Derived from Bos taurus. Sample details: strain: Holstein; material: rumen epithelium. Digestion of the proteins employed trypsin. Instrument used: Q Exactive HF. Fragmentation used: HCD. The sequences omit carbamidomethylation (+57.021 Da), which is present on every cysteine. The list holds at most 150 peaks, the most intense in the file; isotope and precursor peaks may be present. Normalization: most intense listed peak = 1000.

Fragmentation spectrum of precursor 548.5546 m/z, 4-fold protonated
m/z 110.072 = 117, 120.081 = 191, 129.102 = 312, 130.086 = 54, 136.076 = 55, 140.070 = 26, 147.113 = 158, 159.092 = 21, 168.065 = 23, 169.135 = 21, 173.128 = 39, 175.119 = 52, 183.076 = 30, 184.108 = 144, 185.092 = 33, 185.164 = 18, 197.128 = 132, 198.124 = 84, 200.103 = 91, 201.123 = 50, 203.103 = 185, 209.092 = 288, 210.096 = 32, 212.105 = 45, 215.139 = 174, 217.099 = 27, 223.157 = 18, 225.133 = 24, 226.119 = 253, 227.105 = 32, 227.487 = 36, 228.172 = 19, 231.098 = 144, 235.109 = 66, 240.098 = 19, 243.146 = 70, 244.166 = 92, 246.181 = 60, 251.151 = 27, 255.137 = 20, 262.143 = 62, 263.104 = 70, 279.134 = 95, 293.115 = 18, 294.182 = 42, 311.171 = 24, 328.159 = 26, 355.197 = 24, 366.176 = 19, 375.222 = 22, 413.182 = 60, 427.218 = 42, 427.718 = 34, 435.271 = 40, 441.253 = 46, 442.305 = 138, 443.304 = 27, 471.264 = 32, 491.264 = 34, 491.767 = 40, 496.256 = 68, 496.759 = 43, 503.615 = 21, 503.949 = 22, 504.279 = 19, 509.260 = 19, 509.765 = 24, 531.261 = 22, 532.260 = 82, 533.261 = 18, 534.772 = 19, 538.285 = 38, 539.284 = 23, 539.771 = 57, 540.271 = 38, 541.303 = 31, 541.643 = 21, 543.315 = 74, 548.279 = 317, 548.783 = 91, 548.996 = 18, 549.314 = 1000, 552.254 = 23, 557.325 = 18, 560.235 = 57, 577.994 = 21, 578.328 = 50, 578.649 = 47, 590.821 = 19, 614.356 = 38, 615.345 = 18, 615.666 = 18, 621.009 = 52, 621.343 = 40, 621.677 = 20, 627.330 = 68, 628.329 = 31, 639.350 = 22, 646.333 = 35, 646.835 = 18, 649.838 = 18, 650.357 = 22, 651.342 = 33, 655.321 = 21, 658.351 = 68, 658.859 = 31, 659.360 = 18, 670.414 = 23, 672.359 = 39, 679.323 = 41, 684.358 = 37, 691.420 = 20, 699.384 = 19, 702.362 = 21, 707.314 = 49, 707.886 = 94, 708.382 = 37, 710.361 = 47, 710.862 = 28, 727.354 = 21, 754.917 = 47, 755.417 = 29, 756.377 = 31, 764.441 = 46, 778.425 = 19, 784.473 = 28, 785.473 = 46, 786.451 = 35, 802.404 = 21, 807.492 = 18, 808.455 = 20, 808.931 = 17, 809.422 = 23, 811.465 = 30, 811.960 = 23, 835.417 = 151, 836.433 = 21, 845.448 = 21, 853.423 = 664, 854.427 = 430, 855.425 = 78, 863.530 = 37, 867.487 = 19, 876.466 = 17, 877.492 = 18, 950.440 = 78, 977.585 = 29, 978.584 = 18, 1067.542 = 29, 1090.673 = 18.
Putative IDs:
* ELAQQIGSHHIGLHIDPVVK, probability 99%
Mods: none | Theoretical neutral mass: 2190.1909 Da | Mass error: -0.7 ppm | Intensity explained: 17% | Bonds covered: 12 of 19 | Protein match: Glutamine-dependent NAD(+) synthetase (NADSYN1, Q3ZBF0) | Protein positions: 433-452 | Taxon: Bos taurus
Fragment assignments: H immonium (110.072); y1-H2O+ (129.102); y1-NH3+ (130.086); y1+ (147.113); y3++ (173.128); a2+ (215.139); y2-H2O+ (228.172); y2+ (246.181); y4+ (442.305); y4+ 13C (443.304); y14+++ (503.615); y14+++ 13C (503.949); y14+++ 13C2 (504.279); y15+++ (541.303); y5+ (557.325); y11++ (614.356); b12-H2O++ (627.330); y18+++ (650.357); y6+ (670.414); b13-NH3++ (684.358); y14++ (754.917); y14++ 13C (755.417); b15-H2O++ (808.931); b8-H2O+ (809.422); y15++ (811.465); y15++ 13C (811.960); y9+ (977.585); y9+ 13C (978.584); y10+ (1090.673)
Probable co-eluting peptide: FDYEGLEPK (2+, m/z 549.26): y2+ (244.166); b2+ (263.104); y5+ (543.315); y6+ (672.359); y7+ (835.417); y8+ (950.440)